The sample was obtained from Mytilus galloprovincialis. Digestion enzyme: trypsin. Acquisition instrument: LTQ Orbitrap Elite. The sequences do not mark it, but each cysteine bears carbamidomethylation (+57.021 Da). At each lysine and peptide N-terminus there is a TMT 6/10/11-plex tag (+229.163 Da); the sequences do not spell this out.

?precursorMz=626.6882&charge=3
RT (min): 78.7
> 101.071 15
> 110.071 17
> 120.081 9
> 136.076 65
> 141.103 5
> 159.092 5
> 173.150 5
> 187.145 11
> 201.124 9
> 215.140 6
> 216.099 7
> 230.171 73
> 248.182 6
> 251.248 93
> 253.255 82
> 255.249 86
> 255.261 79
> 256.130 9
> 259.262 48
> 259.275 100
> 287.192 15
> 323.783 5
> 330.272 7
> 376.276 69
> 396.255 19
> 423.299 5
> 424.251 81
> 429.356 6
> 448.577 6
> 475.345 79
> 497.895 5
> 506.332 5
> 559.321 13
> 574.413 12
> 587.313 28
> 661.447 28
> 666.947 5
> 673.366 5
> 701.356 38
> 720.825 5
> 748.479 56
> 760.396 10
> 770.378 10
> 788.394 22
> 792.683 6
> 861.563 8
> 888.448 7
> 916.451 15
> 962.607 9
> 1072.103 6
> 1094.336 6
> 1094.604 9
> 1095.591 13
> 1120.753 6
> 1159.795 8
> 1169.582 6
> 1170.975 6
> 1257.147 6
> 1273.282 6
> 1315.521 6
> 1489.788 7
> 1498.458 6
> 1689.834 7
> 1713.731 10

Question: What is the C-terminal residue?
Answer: Lysine, symbol K.

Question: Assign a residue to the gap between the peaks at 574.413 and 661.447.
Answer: Spacing 87.034 -> serine (S), residue mass 87.032.

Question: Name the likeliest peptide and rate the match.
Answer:
  GHYNSQTISSVVK (firm)

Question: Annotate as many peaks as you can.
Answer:
376.276: y(1)
475.345: y(2)
574.413: y(3)
661.447: y(4)
748.479: y(5)
861.563: y(6)
962.607: y(7)
287.192: b(1)
424.251: b(2)
587.313: b(3)
701.356: b(4)
788.394: b(5)
916.451: b(6)
770.378: b(5)-H2O
396.255: a(2)
559.321: a(3)
673.366: a(4)
760.396: a(5)
888.448: a(6)
187.145: int(TI-CO)
201.124: int(IS)
215.140: int(TI)
216.099: int(SQ)
101.071: Imm-Q
110.071: Imm-H
136.076: Imm-Y
230.171: whole tag